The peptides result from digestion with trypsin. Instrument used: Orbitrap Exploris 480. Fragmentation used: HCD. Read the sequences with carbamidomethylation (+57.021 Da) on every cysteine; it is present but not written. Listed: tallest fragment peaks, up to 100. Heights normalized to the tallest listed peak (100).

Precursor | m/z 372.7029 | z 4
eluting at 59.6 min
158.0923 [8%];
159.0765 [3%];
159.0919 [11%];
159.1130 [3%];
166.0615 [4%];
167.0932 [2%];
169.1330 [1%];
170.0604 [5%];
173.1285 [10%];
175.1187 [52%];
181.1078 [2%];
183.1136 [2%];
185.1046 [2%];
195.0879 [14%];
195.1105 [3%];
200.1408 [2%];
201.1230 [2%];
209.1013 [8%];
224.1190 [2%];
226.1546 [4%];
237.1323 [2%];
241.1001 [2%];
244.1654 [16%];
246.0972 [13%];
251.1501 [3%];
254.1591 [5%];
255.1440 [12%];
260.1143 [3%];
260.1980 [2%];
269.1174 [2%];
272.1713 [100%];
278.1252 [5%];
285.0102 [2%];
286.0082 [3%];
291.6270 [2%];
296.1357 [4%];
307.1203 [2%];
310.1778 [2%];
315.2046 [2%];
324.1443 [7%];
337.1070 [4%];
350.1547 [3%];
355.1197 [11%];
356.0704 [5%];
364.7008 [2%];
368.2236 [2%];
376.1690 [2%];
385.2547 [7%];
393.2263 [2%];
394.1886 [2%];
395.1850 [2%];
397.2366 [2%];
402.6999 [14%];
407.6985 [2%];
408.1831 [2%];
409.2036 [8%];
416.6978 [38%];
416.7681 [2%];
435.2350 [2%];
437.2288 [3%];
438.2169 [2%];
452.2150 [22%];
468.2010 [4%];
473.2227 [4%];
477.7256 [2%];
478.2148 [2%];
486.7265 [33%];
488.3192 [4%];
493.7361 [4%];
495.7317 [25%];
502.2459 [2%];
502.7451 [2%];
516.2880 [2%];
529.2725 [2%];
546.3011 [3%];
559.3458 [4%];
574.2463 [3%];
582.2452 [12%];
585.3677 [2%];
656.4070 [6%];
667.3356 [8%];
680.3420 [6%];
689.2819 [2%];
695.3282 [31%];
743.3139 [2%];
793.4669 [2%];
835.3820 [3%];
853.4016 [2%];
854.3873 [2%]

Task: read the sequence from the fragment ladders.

Since the precursor at m/z 372.7029 has charge 4+, its neutral mass is 1486.782 Da.

y series, read from the C-terminus, starting from water plus a proton (19.018):
y1 175.1187: +156.1009 = R
y2 272.1713: +97.0526 = P
y3 385.2547: +113.0834 = L/I
y5 585.3677: +200.1130 = a gap that may be L/I + S, or T + V (this step gives no order)
y6 656.4070: +71.0393 = A
y7 793.4669: +137.0599 = H
Beyond the last y ion, up to the whole peptide (MH+): 694.32 = an open gap

b ladder as read from the N-terminus, with a proton (1.007) as the base:
b2 195.0879: +194.0806 = a gap that may be G + H (this step gives no order)
b3 355.1197: +160.0318 = C(+57.02)
b4 468.2010: +113.0813 = L/I
b5 582.2452: +114.0442 = N
b6 695.3282: +113.0830 = L/I

The steps fix <gap 194.0806>CLNLHA<gap 200.1130>LPR, where a mass stands for residues that they leave open. I and L are not distinguished.

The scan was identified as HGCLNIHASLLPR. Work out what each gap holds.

HG weighs 194.080, for the gap of 194.0806.
SL weighs 200.116, for the gap of 200.1130.
The whole peptide comes to 1486.783 Da, against 1486.782 measured.

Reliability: 99%
Identified fragments:
y1 +R: 175.12
y2 +P: 272.17
y3 +L: 385.25
y5 +SL: 585.37
y6 +A: 656.41
y7 +H: 793.47
y7(2+): 397.24
b2 +HG: 195.09
b3 +C: 355.12
b4 +L: 468.20
b5 +N: 582.25
b5(2+): 291.63
b6 +I: 695.33
b7(2+) +H: 416.70
b8(2+) +A: 452.22
b9(2+) +S: 495.73
y1-17: 158.09
y2-18: 254.16
y2-17: 255.14
b3-18: 337.11
b7-17(2+): 408.18
b9-18(2+): 486.73
a2: 167.09
a6: 667.34
internal AS: 159.08
internal SL-28: 173.13
internal HA-28: 181.11
internal SL-18: 183.11
internal SL: 201.12
internal HA: 209.10
internal IH: 251.15
internal HAS-18: 278.13
internal HAS: 296.14